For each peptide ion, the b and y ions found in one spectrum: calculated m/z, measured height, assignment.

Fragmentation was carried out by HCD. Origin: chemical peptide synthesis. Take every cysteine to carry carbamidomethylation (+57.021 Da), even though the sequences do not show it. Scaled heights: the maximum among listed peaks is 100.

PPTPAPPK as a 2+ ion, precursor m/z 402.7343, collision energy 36
(147.113; 7) [y1]
(195.113; 8) [b2]
(244.166; 32) [y2]
(255.158; 6) [y5²⁺]
(296.160; 13) [b3]
(305.682; 1) [y6²⁺]
(341.218; 100) [y3]
(354.208; 1) [y7²⁺]
(393.213; 3) [b4]
(412.255; 5) [y4]
(464.250; 74) [b5]
(509.308; 18) [y5]
(561.303; 1) [b6]
(610.356; 6) [y6]
(707.409; 7) [y7]

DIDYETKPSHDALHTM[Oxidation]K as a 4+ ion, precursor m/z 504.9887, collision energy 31
(147.113; 10) [y1]
(229.118; 22) [b2]
(266.631; 4) [y4²⁺]
(294.148; 5) [y2]
(323.173; 2) [y5²⁺]
(344.145; 8) [b3]
(358.692; 2) [y6²⁺]
(384.854; 4) [y10³⁺]
(395.196; 9) [y3]
(416.205; 2) [y7²⁺]
(461.235; 6) [y12³⁺]
(484.735; 5) [y8²⁺]
(528.251; 3) [y9²⁺]
(532.255; 9) [y4]
(558.603; 29) [y14³⁺]
(576.777; 39) [y10²⁺]
(596.946; 100) [y15³⁺]
(634.640; 3) [y16³⁺]
(640.824; 9) [y11²⁺]
(645.339; 6) [y5]
(691.348; 22) [y12²⁺]
(716.376; 6) [y6]
(755.870; 26) [y13²⁺]
(831.403; 8) [y7]
(1152.547; 5) [y10]

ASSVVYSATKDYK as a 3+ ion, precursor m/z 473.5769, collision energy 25
(147.113; 6) [y1]
(159.076; 29) [b2]
(310.176; 63) [y2]
(345.177; 1) [b4]
(406.711; 4) [y7²⁺]
(425.203; 2) [y3]
(488.243; 28) [y8²⁺]
(537.777; 100) [y9²⁺]
(553.298; 1) [y4]
(587.311; 28) [y10²⁺]
(630.827; 91) [y11²⁺]
(654.346; 6) [y5]
(674.343; 46) [y12²⁺]
(725.383; 8) [y6]
(765.378; 19) [b8]
(812.415; 27) [y7]
(975.478; 30) [y8]
(1074.547; 13) [y9]

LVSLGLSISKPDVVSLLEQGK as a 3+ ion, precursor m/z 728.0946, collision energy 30
(147.113; 21) [y1]
(204.134; 10) [y2]
(213.160; 63) [b2]
(300.192; 21) [b3]
(332.193; 16) [y3]
(344.205; 6) [y6²⁺]
(461.235; 13) [y4]
(470.297; 6) [b5]
(574.320; 12) [y5]
(592.830; 5) [y11²⁺]
(656.877; 6) [y12²⁺]
(700.393; 21) [y13²⁺]
(756.935; 8) [y14²⁺]
(774.436; 25) [y7]
(800.451; 35) [y15²⁺]
(856.993; 12) [y16²⁺]
(885.504; 70) [y17²⁺]
(942.046; 17) [y18²⁺]
(985.562; 100) [y19²⁺]
(1184.652; 28) [y11]

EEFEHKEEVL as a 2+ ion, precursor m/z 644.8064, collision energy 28
(132.102; 31) [y1]
(231.170; 42) [y2]
(259.092; 77) [b2]
(360.213; 2) [y3]
(377.708; 7) [y6²⁺]
(400.682; 5) [b6²⁺]
(406.161; 14) [b3]
(442.230; 5) [y7²⁺]
(465.204; 9) [b7²⁺]
(515.764; 52) [y8²⁺]
(529.725; 68) [b8²⁺]
(535.203; 7) [b4]
(579.259; 100) [b9²⁺]
(580.285; 19) [y9²⁺]
(617.350; 35) [y5]
(672.262; 19) [b5]
(754.409; 51) [y6]
(800.357; 31) [b6]
(883.452; 20) [y7]
(929.400; 16) [b7]
(1030.520; 31) [y8]
(1058.443; 54) [b8]
(1157.511; 16) [b9]
(1159.563; 2) [y9]

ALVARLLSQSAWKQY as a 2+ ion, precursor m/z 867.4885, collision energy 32
(182.081; 6) [y1]
(185.128; 16) [b2]
(284.197; 8) [b3]
(310.140; 33) [y2]
(355.234; 2) [b4]
(438.235; 61) [y3]
(476.801; 3) [b9²⁺]
(520.317; 6) [b10²⁺]
(555.835; 2) [b11²⁺]
(624.314; 13) [y4]
(624.419; 7) [b6]
(648.875; 12) [b12²⁺]
(695.351; 3) [y5]
(712.922; 3) [b13²⁺]
(725.894; 2) [y12²⁺]
(737.503; 37) [b7]
(776.952; 88) [b14²⁺]
(782.383; 6) [y6]
(824.535; 11) [b8]
(910.442; 1) [y7]
(952.594; 21) [b9]
(997.474; 7) [y8]
(1039.626; 20) [b10]
(1110.663; 100) [b11]
(1223.642; 2) [y10]
(1296.742; 92) [b12]
(1424.837; 38) [b13]
(1450.780; 2) [y12]